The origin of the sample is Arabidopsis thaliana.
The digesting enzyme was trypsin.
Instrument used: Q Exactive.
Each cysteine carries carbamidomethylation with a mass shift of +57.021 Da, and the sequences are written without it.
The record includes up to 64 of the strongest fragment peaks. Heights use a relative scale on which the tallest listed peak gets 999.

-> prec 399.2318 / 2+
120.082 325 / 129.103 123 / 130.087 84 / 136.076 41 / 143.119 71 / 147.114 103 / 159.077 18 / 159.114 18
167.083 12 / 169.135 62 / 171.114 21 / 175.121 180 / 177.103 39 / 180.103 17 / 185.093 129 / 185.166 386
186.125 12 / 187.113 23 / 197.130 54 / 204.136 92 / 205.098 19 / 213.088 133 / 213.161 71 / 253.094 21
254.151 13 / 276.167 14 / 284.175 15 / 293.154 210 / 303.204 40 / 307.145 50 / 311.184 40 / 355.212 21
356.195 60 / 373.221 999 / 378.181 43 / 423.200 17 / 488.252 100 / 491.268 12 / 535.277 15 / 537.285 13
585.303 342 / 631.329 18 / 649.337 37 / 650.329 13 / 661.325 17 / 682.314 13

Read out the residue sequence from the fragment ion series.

Precursor (2+) at m/z 399.2318: neutral mass 796.449 Da.

y ladder (C-terminus first), start = water + proton (19.018):
y1 175.121: +156.103 = R
y2 276.167: +101.046 = T
y3 373.221: +97.054 = P
y4 488.252: +115.031 = D
y5 585.303: +97.051 = P
Mass difference, last y ion to MH+: 212.15 = a gap that may be L/I + V (this step gives no order)

These singly charged ions give only part of the sequence: <212.15>PDPTR.

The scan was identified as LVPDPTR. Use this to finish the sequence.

LV accounts for the 212.15 gap (calc. 212.152).
Whole peptide: calculated 796.444 Da, measured 796.449.

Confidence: firm
Fragment ions: 169.135 -> internal VP-CO, 175.121 -> y1, 185.093 -> internal PD-CO, 185.166 -> a2, 197.130 -> internal VP, 213.088 -> internal PD, 213.161 -> b2, 276.167 -> y2, 293.154 -> y5++, 355.212 -> y3-H2O, 356.195 -> y3-NH3, 373.221 -> y3, 488.252 -> y4, 585.303 -> y5